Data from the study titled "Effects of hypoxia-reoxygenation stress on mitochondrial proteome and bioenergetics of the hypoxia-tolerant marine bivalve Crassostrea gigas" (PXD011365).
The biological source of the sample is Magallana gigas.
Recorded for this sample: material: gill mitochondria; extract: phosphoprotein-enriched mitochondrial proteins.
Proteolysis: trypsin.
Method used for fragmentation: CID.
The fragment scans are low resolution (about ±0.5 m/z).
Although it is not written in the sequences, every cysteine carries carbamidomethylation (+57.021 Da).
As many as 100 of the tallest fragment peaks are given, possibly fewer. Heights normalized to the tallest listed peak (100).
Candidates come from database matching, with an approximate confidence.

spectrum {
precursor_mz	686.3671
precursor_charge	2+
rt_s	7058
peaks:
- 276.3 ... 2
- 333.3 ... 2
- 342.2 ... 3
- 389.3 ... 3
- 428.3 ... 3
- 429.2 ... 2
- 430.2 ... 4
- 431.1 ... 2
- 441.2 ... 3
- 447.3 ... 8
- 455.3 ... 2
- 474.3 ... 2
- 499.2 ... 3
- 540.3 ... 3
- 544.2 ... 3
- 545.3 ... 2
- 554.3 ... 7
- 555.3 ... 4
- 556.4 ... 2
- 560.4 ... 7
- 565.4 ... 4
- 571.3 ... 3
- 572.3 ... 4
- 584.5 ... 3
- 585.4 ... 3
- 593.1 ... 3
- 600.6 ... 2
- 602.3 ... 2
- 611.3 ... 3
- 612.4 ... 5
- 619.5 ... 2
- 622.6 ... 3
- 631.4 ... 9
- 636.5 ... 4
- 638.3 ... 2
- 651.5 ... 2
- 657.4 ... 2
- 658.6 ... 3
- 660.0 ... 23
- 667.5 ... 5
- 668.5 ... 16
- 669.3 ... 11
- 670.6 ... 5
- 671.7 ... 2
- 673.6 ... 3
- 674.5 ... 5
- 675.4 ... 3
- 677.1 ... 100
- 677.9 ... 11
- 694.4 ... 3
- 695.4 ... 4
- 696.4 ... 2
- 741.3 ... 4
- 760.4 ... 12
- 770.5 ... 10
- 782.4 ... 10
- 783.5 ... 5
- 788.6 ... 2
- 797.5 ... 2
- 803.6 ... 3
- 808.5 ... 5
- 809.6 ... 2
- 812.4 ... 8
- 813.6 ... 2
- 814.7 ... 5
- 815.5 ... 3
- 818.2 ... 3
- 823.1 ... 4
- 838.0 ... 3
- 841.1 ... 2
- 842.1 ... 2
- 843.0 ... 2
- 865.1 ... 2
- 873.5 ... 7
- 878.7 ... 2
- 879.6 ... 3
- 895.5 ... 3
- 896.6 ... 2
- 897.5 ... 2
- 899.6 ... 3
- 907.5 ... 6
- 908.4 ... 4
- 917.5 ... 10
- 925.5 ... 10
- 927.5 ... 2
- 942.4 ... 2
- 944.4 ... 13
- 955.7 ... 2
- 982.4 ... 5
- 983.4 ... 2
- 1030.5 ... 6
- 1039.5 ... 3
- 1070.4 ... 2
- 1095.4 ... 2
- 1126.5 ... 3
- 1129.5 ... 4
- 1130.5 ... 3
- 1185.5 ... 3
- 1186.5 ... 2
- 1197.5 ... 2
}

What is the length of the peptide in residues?
Length: 14 residues.

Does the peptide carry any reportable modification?
No.

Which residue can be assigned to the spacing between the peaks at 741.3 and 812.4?
Spacing 71.1 -> alanine (A), residue mass 71.0.

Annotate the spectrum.
  333.3 y3
  447.3 y4
  560.4 y5
  631.4 y6
  760.4 y7
  873.5 y8
  944.4 y9
  428.3 b5
  499.2 b6
  612.4 b7
  741.3 b8
  812.4 b9
  925.5 b10
  1126.5 b12
  430.2 y4-NH3
  927.5 y9-NH3
  677.1 parent-H2O^2+
  813.6 b9 isotope

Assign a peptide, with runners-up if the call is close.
{"DAAGIALEAINSAR": 0.99}

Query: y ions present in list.
y3, y4, y5, y6, y7, y8 and y9.

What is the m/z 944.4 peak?
m/z 944.4 is y9: the last 9 residues (ALEAINSAR), charge 1+.

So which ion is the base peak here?
At m/z 677.1 the ion is parent-H2O^2+, which denotes the whole peptide after loss of water.